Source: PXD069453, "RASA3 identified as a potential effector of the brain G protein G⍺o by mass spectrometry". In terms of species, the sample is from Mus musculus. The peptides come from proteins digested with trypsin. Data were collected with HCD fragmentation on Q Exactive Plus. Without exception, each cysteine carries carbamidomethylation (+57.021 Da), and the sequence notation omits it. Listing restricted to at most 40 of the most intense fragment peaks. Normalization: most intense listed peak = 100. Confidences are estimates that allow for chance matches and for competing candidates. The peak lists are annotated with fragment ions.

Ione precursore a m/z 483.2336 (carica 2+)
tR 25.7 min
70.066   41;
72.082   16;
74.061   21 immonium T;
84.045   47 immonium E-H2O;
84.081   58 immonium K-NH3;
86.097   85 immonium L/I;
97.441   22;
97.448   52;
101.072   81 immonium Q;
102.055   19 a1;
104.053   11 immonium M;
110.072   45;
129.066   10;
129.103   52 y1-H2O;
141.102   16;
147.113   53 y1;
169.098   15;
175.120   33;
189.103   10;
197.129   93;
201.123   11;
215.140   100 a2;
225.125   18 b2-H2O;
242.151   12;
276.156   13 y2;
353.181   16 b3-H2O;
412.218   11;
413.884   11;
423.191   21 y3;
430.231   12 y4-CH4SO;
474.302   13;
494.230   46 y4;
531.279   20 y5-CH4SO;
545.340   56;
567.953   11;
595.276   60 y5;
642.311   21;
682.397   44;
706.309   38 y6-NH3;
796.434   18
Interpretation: ELQTAM(ox)EK
Reliability: 99%
Other candidates: none found
Mods: oxidation on M6
Chemical formula: C39H68N10O16S
Theoretical neutral mass: 964.4535 Da
Precursor mass error: -0.9 ppm
Bonds covered: 5 of 7
Species: Mus musculus
Order not shown by the fragments: E1-Q3